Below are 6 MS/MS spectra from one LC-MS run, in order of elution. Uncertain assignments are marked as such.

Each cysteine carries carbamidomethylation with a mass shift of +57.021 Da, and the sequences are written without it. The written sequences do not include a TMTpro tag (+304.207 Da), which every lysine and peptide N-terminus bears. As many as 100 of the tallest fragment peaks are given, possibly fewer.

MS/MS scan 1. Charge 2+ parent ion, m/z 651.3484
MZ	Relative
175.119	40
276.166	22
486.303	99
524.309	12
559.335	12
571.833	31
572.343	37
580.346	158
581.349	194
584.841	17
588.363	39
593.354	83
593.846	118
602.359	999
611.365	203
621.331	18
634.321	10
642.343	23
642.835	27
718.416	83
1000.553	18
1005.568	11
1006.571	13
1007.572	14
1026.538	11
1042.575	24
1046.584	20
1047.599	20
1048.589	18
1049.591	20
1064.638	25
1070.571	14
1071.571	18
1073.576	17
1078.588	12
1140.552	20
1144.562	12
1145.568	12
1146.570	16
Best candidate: SRTS[Phospho]PITR (prob. 60%); or S[Phospho]RTSPITR (prob. 25%); or SRT[Phospho]SPITR (prob. 5%)
Neutral mass: 1300.682 Da
Fragment matches (first sequence):
- y1+, 175.119
- y2+, 276.166
- y4+, 486.303
- b6+, 1026.538
- b4-H3PO4+, 718.416
- precursor-H3PO4++, 602.359
- precursor-H2O++, 642.343
- precursor-NH3++, 642.835

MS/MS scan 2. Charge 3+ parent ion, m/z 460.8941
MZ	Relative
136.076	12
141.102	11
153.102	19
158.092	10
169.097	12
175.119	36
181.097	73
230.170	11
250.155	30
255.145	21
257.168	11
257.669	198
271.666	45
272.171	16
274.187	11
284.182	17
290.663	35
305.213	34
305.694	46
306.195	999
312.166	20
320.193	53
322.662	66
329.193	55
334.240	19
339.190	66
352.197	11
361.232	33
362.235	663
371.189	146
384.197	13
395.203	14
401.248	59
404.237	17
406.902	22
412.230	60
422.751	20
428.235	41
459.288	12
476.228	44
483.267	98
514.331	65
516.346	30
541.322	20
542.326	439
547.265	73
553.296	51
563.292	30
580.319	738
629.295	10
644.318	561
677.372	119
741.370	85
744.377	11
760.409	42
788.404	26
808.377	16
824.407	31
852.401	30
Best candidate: GPT[Phospho]PPAM[Oxidation]GPR (prob. 99%)
Monoisotopic mass: 1379.6593 Da
Mass error: +0.8 ppm
Bond coverage: 9 of 9
Neutral mass: 1379.660 Da
Fragment matches:
- y1+, 175.119
- y2+, 272.171
- y3+, 329.193
- y4+, 476.228
- y5+, 547.265
- y6+, 644.318
- y6++, 322.662
- y7+, 741.370
- y7++, 371.189
- b1+, 362.235
- b2+, 459.288
- y1-NH3+, 158.092
- y2-NH3+, 255.145
- y3-NH3+, 312.166
- y4-CH4SO+, 412.230
- y5-CH4SO+, 483.267
- y6-CH4SO+, 580.319
- y6-CH4SO++, 290.663
- y7-CH4SO+, 677.372
- y7-CH4SO++, 339.190
- y8-H3PO4+, 824.407
- b3-H3PO4+, 542.326
- a1+, 334.240
- precursor-H3PO4+++, 428.235
- int. PA-CO, 141.102
- int. PA, 169.097
- cleaved tag, 305.213

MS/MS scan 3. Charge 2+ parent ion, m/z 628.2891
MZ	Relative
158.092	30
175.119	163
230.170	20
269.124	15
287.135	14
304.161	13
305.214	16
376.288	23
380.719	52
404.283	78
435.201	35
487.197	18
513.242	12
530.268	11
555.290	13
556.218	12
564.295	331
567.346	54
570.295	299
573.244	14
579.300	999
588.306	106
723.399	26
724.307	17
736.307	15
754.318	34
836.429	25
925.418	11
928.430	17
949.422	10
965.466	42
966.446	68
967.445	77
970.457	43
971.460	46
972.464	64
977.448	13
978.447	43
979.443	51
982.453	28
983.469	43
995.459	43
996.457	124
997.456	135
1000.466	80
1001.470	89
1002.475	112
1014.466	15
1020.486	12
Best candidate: VYSS[Phospho]MER (prob. 60%); or VYS[Phospho]SMER (prob. 40%)
Neutral mass: 1254.564 Da
Fragment matches (first sequence):
- y1+, 175.119
- y2+, 304.161
- y3+, 435.201
- b1+, 404.283
- b2+, 567.346
- y1-NH3+, 158.092
- y2-NH3+, 287.135
- y6-H3PO4+, 754.318
- b4-H3PO4+, 723.399
- a1+, 376.288
- precursor-H3PO4++, 579.300
- cleaved tag, 305.214

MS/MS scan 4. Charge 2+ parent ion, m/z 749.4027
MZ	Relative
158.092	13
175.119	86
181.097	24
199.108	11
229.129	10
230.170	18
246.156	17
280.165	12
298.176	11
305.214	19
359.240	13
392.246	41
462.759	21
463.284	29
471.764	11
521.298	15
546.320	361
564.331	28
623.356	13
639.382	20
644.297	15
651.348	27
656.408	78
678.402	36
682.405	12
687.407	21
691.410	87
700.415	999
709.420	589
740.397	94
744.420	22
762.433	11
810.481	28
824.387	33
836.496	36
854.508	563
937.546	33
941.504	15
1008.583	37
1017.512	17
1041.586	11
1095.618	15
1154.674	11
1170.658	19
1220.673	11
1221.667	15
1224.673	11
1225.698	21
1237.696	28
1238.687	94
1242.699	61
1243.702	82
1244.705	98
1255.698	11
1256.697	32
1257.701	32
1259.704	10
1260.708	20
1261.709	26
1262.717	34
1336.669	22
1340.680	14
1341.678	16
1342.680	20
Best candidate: SAT[Phospho]PTPTVIAR (prob. 99%)
Monoisotopic mass: 1496.7924 Da
Mass error: -1.1 ppm
Bond coverage: 7 of 10
Neutral mass: 1496.791 Da
Fragment matches:
- y1+, 175.119
- y2+, 246.156
- y3+, 359.240
- y6+, 656.408
- y8+, 854.508
- b1+, 392.246
- b2+, 463.284
- b3+, 644.297
- y1-NH3+, 158.092
- y2-NH3+, 229.129
- y6-NH3+, 639.382
- y8-H2O+, 836.496
- y9-H3PO4+, 937.546
- y9-H2O+, 1017.512
- y10-H3PO4+, 1008.583
- b3-H3PO4+, 546.320
- b5-H3PO4+, 744.420
- b5-H2O+, 824.387
- b8-H3PO4+, 1041.586
- b9-H3PO4+, 1154.674
- precursor-H3PO4++, 700.415
- precursor-H2O++, 740.397
- int. PT-H2O, 181.097
- int. PT, 199.108
- int. PTV-H2O, 280.165
- int. PTV, 298.176
- cleaved tag, 305.214

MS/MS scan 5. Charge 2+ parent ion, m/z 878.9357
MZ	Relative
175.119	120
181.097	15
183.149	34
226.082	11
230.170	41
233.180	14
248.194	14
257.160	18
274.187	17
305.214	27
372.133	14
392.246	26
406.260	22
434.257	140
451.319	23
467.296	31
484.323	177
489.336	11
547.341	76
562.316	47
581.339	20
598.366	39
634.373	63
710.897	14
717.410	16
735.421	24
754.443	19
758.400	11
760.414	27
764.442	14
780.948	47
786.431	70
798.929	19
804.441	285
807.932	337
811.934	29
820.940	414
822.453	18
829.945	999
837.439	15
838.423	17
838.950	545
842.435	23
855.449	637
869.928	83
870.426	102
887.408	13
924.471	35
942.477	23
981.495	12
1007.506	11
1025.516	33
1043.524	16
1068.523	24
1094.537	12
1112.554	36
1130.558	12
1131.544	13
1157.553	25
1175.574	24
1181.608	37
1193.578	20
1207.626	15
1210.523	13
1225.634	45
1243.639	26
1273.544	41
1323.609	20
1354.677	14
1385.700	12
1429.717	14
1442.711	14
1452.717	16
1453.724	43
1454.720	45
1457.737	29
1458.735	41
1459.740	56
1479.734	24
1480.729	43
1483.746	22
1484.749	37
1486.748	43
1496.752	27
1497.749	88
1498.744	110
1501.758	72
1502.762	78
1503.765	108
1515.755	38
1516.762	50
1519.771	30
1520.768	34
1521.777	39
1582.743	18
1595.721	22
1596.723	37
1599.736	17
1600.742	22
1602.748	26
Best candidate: ELSTS[Phospho]PCNPIVR (prob. 95%)
Monoisotopic mass: 1755.8551 Da
Mass error: +1.0 ppm
Bond coverage: 10 of 11
Neutral mass: 1755.857 Da
Fragment matches:
- y1+, 175.119
- y2+, 274.187
- y4+, 484.323
- y5+, 598.366
- y6+, 758.400
- y7+, 855.449
- y10+, 1210.523
- y11+, 1323.609
- b1+, 434.257
- b2+, 547.341
- b3+, 634.373
- b4+, 735.421
- b8+, 1273.544
- b11+, 1582.743
- y2-NH3+, 257.160
- y4-NH3+, 467.296
- y5-NH3+, 581.339
- y7-NH3+, 838.423
- y8-H3PO4+, 924.471
- y9-H3PO4+, 1025.516
- y10-H3PO4+, 1112.554
- y11-H3PO4+, 1225.634
- b4-H2O+, 717.410
- b5-H3PO4+, 804.441
- b8-H3PO4+, 1175.574
- b10-H3PO4+, 1385.700
- a1+, 406.260
- precursor-H3PO4++, 829.945
- precursor-H2O++, 869.928
- precursor-NH3++, 870.426
- int. PCN, 372.133
- cleaved tag, 305.214

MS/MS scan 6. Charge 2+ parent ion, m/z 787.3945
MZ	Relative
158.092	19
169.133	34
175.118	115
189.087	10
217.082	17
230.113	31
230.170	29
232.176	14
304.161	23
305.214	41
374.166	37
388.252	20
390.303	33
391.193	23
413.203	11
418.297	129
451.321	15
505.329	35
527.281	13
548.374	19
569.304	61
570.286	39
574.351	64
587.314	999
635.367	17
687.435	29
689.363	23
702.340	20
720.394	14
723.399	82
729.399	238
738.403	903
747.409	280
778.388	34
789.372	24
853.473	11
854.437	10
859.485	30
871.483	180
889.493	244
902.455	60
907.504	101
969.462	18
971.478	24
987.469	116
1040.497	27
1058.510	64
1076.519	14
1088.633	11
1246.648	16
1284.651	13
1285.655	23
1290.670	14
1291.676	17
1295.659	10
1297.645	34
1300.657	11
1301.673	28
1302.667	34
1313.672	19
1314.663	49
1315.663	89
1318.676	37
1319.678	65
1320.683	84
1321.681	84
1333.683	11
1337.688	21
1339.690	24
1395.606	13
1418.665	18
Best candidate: LSS[Phospho]LSDPVSER (prob. 99%)
Monoisotopic mass: 1572.7721 Da
Mass error: +1.5 ppm
Bond coverage: 9 of 10
Neutral mass: 1572.774 Da
Fragment matches:
- y1+, 175.118
- y2+, 304.161
- y3+, 391.193
- y5+, 587.314
- y6+, 702.340
- y7+, 789.372
- y8+, 902.455
- b1+, 418.297
- b2+, 505.329
- b6+, 987.469
- y1-NH3+, 158.092
- y3-NH3+, 374.166
- y5-H2O+, 569.304
- y5-NH3+, 570.286
- y9-H3PO4+, 971.478
- y10-H3PO4+, 1058.510
- b3-H3PO4+, 574.351
- b4-H3PO4+, 687.435
- b5-H2O+, 854.437
- b6-H3PO4+, 889.493
- b6-H2O+, 969.462
- a1+, 390.303
- precursor-H3PO4++, 738.403
- precursor-H2O++, 778.388
- int. SE-CO, 189.087
- int. SE, 217.082
- int. LSDP, 413.203
- cleaved tag, 305.214

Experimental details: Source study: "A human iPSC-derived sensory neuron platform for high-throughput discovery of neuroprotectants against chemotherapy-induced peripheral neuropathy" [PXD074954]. The origin of the sample is Homo sapiens. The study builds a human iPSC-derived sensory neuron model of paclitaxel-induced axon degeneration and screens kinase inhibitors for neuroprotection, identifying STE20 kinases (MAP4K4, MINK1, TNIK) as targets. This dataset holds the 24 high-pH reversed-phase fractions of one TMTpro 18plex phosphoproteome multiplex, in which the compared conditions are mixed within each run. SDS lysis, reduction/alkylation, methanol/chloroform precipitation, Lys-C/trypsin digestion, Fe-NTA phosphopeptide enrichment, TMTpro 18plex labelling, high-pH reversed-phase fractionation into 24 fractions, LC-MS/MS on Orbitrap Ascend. Sample details: run type: fraction series; extract: Fe-NTA phosphopeptide enrichment; fraction: 23. Protease for the digest: trypsin. Note that the data were acquired on Orbitrap Ascend with HCD fragmentation.